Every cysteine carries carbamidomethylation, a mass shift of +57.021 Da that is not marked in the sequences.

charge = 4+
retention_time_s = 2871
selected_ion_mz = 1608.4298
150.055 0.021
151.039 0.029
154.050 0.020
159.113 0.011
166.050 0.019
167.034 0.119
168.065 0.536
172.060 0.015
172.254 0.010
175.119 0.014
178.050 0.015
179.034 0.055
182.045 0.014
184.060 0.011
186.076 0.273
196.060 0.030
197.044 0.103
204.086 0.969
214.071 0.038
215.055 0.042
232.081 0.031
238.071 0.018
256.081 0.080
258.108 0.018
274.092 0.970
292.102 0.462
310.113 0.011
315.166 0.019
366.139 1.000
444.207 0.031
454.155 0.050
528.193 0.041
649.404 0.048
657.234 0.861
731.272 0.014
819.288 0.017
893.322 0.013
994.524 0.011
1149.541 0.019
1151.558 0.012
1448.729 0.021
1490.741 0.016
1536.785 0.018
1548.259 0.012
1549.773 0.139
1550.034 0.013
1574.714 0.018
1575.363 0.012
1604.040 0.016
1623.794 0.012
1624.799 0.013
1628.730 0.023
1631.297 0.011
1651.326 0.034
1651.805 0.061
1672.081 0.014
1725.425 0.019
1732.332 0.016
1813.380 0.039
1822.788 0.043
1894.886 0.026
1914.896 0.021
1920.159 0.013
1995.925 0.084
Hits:
1) SVQEIQATFFYFTPNKTEDTIFLR plus an N-glycan near 3535 Da; its composition is open (confidence 90%)
Observed mass: 6429.690 Da
Identified fragments:
a2: 159.11
oxonium HexNAc-2H2O: 168.07
y1: 175.12
oxonium HexNAc-H2O: 186.08
oxonium HexNAc: 204.09
int(QE): 258.11
oxonium NeuAc-H2O: 274.09
oxonium NeuAc: 292.10
b3: 315.17
oxonium HexHexNAc: 366.14
b4: 444.21
oxonium Hex2HexNAc: 528.19
y5: 649.40
oxonium HexHexNAcNeuAc: 657.23
y8: 994.52
b10: 1151.56
Y1++: 1549.77
Y2++: 1651.33
Y3++: 1732.33
Y4++: 1813.38

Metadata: Conditions of this sample: material: plasma. The protease used was trypsin. MS2 fragmentation method: HCD.